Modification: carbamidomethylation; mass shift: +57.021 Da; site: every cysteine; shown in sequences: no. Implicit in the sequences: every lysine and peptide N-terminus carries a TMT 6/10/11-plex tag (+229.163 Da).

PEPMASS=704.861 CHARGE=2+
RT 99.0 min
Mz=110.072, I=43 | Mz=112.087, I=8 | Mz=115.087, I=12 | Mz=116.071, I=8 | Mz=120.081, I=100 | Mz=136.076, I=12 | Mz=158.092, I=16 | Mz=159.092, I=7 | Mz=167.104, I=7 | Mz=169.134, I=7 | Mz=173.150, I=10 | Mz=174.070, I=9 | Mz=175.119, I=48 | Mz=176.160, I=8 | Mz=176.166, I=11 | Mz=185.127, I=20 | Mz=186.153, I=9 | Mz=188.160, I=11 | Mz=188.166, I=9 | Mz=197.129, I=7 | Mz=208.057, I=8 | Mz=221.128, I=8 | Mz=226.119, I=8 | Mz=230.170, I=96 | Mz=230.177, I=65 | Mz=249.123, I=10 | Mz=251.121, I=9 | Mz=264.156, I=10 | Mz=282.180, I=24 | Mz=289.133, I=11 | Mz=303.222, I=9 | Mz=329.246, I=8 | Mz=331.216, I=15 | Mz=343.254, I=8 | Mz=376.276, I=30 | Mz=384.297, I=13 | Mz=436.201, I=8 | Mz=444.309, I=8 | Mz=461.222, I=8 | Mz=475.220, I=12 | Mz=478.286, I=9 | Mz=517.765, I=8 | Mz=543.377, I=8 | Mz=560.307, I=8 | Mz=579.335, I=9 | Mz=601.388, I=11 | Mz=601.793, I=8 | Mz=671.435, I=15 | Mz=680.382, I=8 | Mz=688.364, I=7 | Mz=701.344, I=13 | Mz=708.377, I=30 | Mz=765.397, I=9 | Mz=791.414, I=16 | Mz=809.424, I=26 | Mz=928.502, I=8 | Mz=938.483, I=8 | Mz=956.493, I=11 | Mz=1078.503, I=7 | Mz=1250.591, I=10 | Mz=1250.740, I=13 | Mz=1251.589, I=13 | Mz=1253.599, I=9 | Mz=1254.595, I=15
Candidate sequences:
  TFTETFFMR - 99%
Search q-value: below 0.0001 | From protein: Rab GTPase-activating protein 1-like (RABGAP1L, Q5R372) | Residues: 430-438 | Precursor neutral mass: 1407.707 Da | Order not shown by the fragments: F7-M8
Marked peaks:
Mz=110.072, I=43, annotation=unassigned | Mz=112.087, I=8, annotation=Imm-R-NH3 | Mz=115.087, I=12, annotation=unassigned | Mz=116.071, I=8, annotation=unassigned | Mz=120.081, I=100, annotation=Imm-F | Mz=136.076, I=12, annotation=unassigned | Mz=158.092, I=16, annotation=y1-NH3+ | Mz=159.092, I=7, annotation=unassigned | Mz=167.104, I=7, annotation=unassigned | Mz=169.134, I=7, annotation=unassigned | Mz=173.150, I=10, annotation=unassigned | Mz=174.070, I=9, annotation=unassigned | Mz=175.119, I=48, annotation=y1+ | Mz=176.160, I=8, annotation=unassigned | Mz=176.166, I=11, annotation=unassigned | Mz=185.127, I=20, annotation=unassigned | Mz=186.153, I=9, annotation=unassigned | Mz=188.160, I=11, annotation=unassigned | Mz=188.166, I=9, annotation=unassigned | Mz=197.129, I=7, annotation=unassigned | Mz=208.057, I=8, annotation=unassigned | Mz=221.128, I=8, annotation=unassigned | Mz=226.119, I=8, annotation=unassigned | Mz=230.170, I=96, annotation=whole tag | Mz=230.177, I=65, annotation=unassigned | Mz=249.123, I=10, annotation=unassigned | Mz=251.121, I=9, annotation=unassigned | Mz=264.156, I=10, annotation=unassigned | Mz=282.180, I=24, annotation=unassigned | Mz=289.133, I=11, annotation=y2-NH3+ | Mz=303.222, I=9, annotation=a1+ | Mz=329.246, I=8, annotation=unassigned | Mz=331.216, I=15, annotation=b1+ | Mz=343.254, I=8, annotation=unassigned | Mz=376.276, I=30, annotation=unassigned | Mz=384.297, I=13, annotation=unassigned | Mz=436.201, I=8, annotation=y3-NH3+ | Mz=444.309, I=8, annotation=unassigned | Mz=461.222, I=8, annotation=unassigned | Mz=475.220, I=12, annotation=unassigned | Mz=478.286, I=9, annotation=b2+ | Mz=517.765, I=8, annotation=unassigned | Mz=543.377, I=8, annotation=unassigned | Mz=560.307, I=8, annotation=unassigned | Mz=579.335, I=9, annotation=b3+ | Mz=601.388, I=11, annotation=unassigned | Mz=601.793, I=8, annotation=unassigned | Mz=671.435, I=15, annotation=unassigned | Mz=680.382, I=8, annotation=a4+ | Mz=688.364, I=7, annotation=unassigned | Mz=701.344, I=13, annotation=y5+ | Mz=708.377, I=30, annotation=b4+ | Mz=765.397, I=9, annotation=unassigned | Mz=791.414, I=16, annotation=b5-H2O+ | Mz=809.424, I=26, annotation=b5+ | Mz=928.502, I=8, annotation=a6+ | Mz=938.483, I=8, annotation=b6-H2O+ | Mz=956.493, I=11, annotation=b6+ | Mz=1078.503, I=7, annotation=y8+ | Mz=1250.591, I=10, annotation=unassigned | Mz=1250.740, I=13, annotation=unassigned | Mz=1251.589, I=13, annotation=unassigned | Mz=1253.599, I=9, annotation=unassigned | Mz=1254.595, I=15, annotation=unassigned

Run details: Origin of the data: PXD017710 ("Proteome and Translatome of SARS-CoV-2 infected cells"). Material from Homo sapiens was analysed. Conditions of this sample: run type: fraction series; material: cells; fraction: 7. Proteolytic enzyme: trypsin. Measured on Q Exactive HF (HCD).